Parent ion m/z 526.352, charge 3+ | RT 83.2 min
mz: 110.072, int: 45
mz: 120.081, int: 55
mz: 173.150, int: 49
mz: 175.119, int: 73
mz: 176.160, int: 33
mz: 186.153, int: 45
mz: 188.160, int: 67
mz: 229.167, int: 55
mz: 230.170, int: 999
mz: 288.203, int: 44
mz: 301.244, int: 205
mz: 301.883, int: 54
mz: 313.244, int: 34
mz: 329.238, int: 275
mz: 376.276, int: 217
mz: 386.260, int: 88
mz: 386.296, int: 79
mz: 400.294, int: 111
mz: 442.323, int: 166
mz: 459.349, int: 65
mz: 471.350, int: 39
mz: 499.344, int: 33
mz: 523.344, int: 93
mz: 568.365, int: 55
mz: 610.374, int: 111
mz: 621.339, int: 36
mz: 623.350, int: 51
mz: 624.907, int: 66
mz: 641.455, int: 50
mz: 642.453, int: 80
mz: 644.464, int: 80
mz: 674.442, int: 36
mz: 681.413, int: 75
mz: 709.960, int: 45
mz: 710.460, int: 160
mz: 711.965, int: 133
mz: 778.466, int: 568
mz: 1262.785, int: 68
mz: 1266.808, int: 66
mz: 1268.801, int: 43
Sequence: (tmt)-VLK(tmt)PASFK(tmt)
Est. probability: 0.99
Lower-ranked matches: nothing close
Chemical formula: C67[13C]12H132N13[15N]3O16
Theoretical neutral mass: 1576.0321 Da
Protein: Titin (Ttn, A2ASS6)
Position in protein: 1466-1473
Organism: Mus musculus
Peptide ends: one end was not made by the enzyme
Order taken from the database: none
Ion assignments:
120.081 → F immonium
230.170 → whole tag
301.244 → a1+
329.238 → b1+
376.276 → y1+
400.294 → b3++
442.323 → b2+
471.350 → LK(tmt) internal
523.344 → y2+
568.365 → y6++
610.374 → y3+
624.907 → y7++
681.413 → y4+
778.466 → y5+

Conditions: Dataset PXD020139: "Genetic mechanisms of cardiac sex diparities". The analysed material came from Mus musculus. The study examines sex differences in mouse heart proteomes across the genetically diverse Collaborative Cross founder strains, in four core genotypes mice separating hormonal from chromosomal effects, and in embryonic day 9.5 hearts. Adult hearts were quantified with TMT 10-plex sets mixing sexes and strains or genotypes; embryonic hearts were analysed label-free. Conditions of this sample: material: heart; mixed conditions: sexes and strains or genotypes in one TMT set; fraction: 3. Enzymatic digestion was performed using trypsin. Fragment spectra were generated by HCD and measured on Q Exactive HF.